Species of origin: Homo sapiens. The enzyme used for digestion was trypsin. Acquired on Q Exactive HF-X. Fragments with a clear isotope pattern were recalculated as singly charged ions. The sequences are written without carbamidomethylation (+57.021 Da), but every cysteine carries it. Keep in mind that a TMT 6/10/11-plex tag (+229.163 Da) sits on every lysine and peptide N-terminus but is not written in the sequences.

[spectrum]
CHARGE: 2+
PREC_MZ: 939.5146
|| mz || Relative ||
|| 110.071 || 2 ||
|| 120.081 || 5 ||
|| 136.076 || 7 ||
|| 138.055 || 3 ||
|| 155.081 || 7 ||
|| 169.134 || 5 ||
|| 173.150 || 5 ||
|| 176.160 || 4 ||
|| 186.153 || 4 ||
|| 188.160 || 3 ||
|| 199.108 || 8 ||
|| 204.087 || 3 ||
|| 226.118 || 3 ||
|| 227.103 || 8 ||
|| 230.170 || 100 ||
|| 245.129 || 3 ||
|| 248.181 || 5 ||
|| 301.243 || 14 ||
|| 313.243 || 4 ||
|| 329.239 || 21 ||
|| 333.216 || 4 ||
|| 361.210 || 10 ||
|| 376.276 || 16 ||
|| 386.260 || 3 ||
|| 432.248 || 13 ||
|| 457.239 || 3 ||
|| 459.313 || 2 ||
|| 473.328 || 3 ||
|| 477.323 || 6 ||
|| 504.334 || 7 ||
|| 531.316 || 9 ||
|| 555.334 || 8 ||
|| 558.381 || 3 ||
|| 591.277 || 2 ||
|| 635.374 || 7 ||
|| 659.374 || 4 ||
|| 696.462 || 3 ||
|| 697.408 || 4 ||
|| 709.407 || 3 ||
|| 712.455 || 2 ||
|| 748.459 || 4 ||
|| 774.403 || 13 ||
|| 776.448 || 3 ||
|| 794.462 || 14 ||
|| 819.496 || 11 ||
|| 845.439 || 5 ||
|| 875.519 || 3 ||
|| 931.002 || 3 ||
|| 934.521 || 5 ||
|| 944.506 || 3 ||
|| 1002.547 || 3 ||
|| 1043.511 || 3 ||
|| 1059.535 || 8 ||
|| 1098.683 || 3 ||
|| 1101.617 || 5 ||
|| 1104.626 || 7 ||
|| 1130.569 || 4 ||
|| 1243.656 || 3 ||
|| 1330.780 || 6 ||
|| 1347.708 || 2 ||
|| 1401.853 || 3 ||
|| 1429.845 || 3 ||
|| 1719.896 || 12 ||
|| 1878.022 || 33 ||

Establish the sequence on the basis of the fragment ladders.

Charge 2+ and m/z 939.5146 put the neutral mass of the precursor at 1877.015 Da.

y ladder from the C-terminus, baseline water + proton = 19.018:
y1 376.276: +357.258 = K(+229.16)
y2 504.334: +128.058 = Q
y3 635.374: +131.040 = M
y4 748.459: +113.085 = L/I
y5 819.496: +71.037 = A
y6 934.521: +115.025 = D
y8 1104.626: +170.105 = a gap consistent with A + V, or G + L/I
y10 1347.708: +243.082 = a gap consistent with D + Q, or E + N, or G + W
What remains between the final y ion and the whole peptide (MH+)? 530.31 = residues left unassigned

Beginning at a proton (1.007), read the b ions from the N-terminus:
b1 361.210: +360.203 = M with the terminal +229.16
b2 432.248: +71.038 = A
b3 531.316: +99.068 = V
b4 659.374: +128.058 = Q
b5 774.403: +115.029 = D
b6 845.439: +71.036 = A
b7 944.506: +99.067 = V
b8 1059.535: +115.029 = D
b9 1130.569: +71.034 = A
b10 1243.656: +113.087 = L/I
Delta (MH+ - H2O - last b): 616.36 = residues left unassigned

Peptide matched to the spectrum: MAVQDAVDALMQK, computed mass 1877.016 Da. Caveat: nothing in these steps tells L from I.

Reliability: near certain
Peak annotations: 230.170 cleaved tag, 1878.022 parent, 376.276 y1, 432.248 b2, 774.403 b5, 819.496 y5, 361.210 b1, 531.316 b3, 1059.535 b8, 635.374 y3, 1104.626 y8, 504.334 y2, 934.521 y6, 845.439 b6, 659.374 b4, 333.216 a1, 748.459 y4, 1130.569 b9, 944.506 b7, 1243.656 b10, 931.002 parent-NH3²⁺, 1347.708 y10